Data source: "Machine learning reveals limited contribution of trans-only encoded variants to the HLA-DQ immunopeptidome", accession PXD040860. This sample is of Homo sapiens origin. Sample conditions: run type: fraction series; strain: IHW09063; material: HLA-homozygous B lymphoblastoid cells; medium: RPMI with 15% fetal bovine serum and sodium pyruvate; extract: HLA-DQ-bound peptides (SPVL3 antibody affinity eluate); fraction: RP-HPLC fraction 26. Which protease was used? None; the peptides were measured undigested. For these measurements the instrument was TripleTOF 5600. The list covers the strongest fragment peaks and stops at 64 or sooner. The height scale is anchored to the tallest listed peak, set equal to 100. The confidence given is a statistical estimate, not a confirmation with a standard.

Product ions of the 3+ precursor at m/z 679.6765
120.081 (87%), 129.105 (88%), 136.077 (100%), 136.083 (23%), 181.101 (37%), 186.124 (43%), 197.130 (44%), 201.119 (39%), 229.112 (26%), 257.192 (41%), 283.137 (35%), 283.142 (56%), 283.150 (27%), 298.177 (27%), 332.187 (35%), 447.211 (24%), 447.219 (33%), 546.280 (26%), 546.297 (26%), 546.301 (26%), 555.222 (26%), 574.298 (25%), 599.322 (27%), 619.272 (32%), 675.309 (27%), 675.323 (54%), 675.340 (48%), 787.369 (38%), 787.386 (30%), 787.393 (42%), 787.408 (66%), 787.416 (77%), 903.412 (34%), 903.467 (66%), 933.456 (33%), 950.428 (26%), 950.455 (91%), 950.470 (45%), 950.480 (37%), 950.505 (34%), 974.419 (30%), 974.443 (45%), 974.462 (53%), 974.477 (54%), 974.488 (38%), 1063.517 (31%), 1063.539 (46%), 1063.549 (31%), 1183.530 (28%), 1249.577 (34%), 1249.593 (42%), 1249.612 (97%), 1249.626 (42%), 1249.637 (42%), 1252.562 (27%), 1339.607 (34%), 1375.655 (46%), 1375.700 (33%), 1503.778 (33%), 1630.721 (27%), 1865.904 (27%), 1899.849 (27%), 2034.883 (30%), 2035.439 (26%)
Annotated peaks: 332.19 y3+ +GKQ | 447.22 y4+ +D | 546.28 y5+ +V | 675.32 y6+ +E | 974.48 y9+ +ADI | 197.13 b2+ +VP | 298.18 b3+ +T | 787.39 b7+ | 950.46 b8+ +Y | 1063.55 b9+ +I | 1249.61 b11+ +AD | 120.08 F immonium | 136.08 Y immonium
Best hit: VPTVFENYIADIEVDGKQ
Confidence: very high
Also possible: none
PTMs: none | Theoretical neutral mass: 2036.0102 Da | Mass error: -1.3 ppm | Protein match: Rho-related GTP-binding protein RhoC (RHOC, P08134) | Protein positions: 35-52 | Species: Homo sapiens | Precursor neutral mass: 2036.008 Da | Order not shown by the fragments: V1-P2, V4-N7, A10-D11, G16-Q18